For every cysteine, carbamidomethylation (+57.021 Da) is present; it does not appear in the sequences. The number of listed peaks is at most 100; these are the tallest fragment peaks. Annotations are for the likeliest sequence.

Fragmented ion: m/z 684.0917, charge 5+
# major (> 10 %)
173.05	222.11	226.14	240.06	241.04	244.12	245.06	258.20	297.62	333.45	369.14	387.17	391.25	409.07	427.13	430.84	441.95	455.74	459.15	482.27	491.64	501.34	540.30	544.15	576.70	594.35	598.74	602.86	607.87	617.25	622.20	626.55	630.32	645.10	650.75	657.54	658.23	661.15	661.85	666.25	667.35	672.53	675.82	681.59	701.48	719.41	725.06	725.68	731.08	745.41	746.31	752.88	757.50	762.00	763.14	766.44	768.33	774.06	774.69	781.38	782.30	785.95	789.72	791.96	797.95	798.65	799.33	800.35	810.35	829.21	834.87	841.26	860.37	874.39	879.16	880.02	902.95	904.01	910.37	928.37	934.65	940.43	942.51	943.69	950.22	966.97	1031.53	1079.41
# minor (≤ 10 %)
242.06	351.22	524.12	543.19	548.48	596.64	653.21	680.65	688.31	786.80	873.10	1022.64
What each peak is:
244.12	y2
501.34	y4
630.32	y5
745.41	y6
860.37	y7
874.39	y14(2+)
902.95	y15(2+)
1031.53	y17(2+)
774.06	y19(3+)
797.95	y20(3+)
258.20	b2
387.17	b3
240.06	b2-H2O
369.14	b3-H2O
482.27	b4-H2O
799.33	b7-H3PO4
928.37	b8-H3PO4
1079.41	b9-H2O
800.35	b7-H3PO4 M+1
Candidate peptides: {"EKEIS[Phospho]DDEAEEEKGEKEEEDKDDEEKPK": "secure"}
Modifications: phosphorylation on S5; Formula: C135H215N34O67P; Monoisotopic mass: 3415.4199 Da; Error: +0.6 ppm; Intensity explained: 24%; Backbone bonds with an ion: 12 of 27; Protein: Heat shock protein HSP 90-beta (HSP90AB1, P08238); Order not fixed by the main ion series: E1-K2, I4-E8, E12-K13, E15-K21, E25-K26, P27-K28

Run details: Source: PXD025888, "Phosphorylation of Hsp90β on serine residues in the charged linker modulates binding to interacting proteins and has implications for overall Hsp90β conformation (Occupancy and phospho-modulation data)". Sample: Homo sapiens. Instrument: Orbitrap Fusion. The fragment scans are low resolution (about ±0.5 m/z).